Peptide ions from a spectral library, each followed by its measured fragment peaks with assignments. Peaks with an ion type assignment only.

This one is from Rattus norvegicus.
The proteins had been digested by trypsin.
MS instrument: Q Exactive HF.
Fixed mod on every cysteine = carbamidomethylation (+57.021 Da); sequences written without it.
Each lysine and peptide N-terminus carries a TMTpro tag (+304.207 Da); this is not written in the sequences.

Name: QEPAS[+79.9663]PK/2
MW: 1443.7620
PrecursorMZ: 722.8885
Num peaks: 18
305.214 238 intact tag
405.278 102 a1
433.272 363 b1
451.319 222 y1
534.320 116 a2
548.372 999 y2
562.315 682 b2
617.393 350 y3-H3PO4
659.367 59 b3
688.430 55 y4-H3PO4
702.409 58 a4
713.882 26 precursor-H2O^2
730.404 157 b4
785.482 512 y5-H3PO4
799.425 786 b5-H3PO4
883.456 80 y5
914.528 111 y6-H3PO4
1444.767 244 precursor
Match confidence: confident, 99%

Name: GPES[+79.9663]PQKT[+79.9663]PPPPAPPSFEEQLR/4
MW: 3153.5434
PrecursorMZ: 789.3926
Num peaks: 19
120.081 47 imm(F)
175.119 115 y1
266.149 67 int. PPA
305.214 160 intact tag
362.235 48 b1
460.255 133 int. PPPPA
657.352 183 b4-H3PO4
706.873 67 b7^2
821.415 75 y6
882.464 84 b6-H3PO4
908.449 191 y7
1005.499 577 y8
1102.552 999 y9
1173.592 66 y10
1270.643 166 y11
1367.694 290 y12
1464.752 87 y13
1495.778 427 b8-H3PO4
1561.800 81 y14
Match confidence: confident, 99%

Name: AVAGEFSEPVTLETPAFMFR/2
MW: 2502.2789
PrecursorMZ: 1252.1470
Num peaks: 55
120.081 12 imm(F)
175.119 53 y1
280.166 12 int. PVT-H2O
298.176 12 int. PVT
305.161 14 y2-NH3
305.215 51 intact tag
316.166 19 int. PAF
322.188 15 y2
348.257 66 a1
376.252 300 b1
447.325 43 a2
453.228 20 y3
475.320 245 b2
518.363 14 a3
540.303 12 int. PVTLE
546.358 157 b3
600.297 20 y4
603.379 59 b4
641.352 12 int. PVTLET
671.335 11 y5
704.427 43 a5
732.422 190 b5
751.360 39 y6-NH3
768.387 151 y6
851.496 32 a6
852.410 17 y7-NH3
869.434 189 y7
879.490 105 b6
938.529 14 a7
948.512 20 b7-H2O
966.523 92 b7
998.477 67 y8
1067.571 46 a8
1077.555 64 b8-H2O
1095.566 239 b8
1111.561 62 y9
1192.619 17 b9
1212.609 89 y10
1291.687 44 b10
1311.680 19 y11
1374.725 14 b11-H2O
1408.731 431 y12
1487.810 13 b12-H2O
1505.820 11 b12
1519.762 12 y13-H2O
1537.773 59 y13
1624.806 97 y14
1634.862 23 b13
1735.910 17 b14
1771.874 89 y15
1900.917 21 y16
1957.939 76 y17
2028.976 84 y18
2128.045 39 y19
2503.287 999 precursor
Match confidence: confident, 99%

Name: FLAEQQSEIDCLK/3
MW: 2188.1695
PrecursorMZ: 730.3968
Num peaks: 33
198.087 67 int. QS-H2O
199.071 58 int. SE-H2O
201.087 68 int. AE
216.098 41 int. QS
217.082 90 int. SE
240.098 170 int. EQ-H2O
257.124 66 int. QQ
258.109 58 int. EQ
276.065 44 int. DC
305.214 111 intact tag
424.288 49 a1
451.320 854 y1
452.283 290 b1
537.373 37 a2
564.404 352 y2
565.367 572 b2
608.409 40 a3
636.404 999 b3
724.435 314 y3
737.452 95 a4
765.446 959 b4
839.461 536 y4
865.510 82 a5
875.496 32 b5-H2O
893.505 536 b5
952.545 170 y5
1021.563 228 b6
1081.592 51 y6
1090.585 152 b7-H2O
1108.596 118 b7
1168.619 69 y7
1219.620 75 b8-H2O
1237.638 97 b8
Match confidence: confident, 99%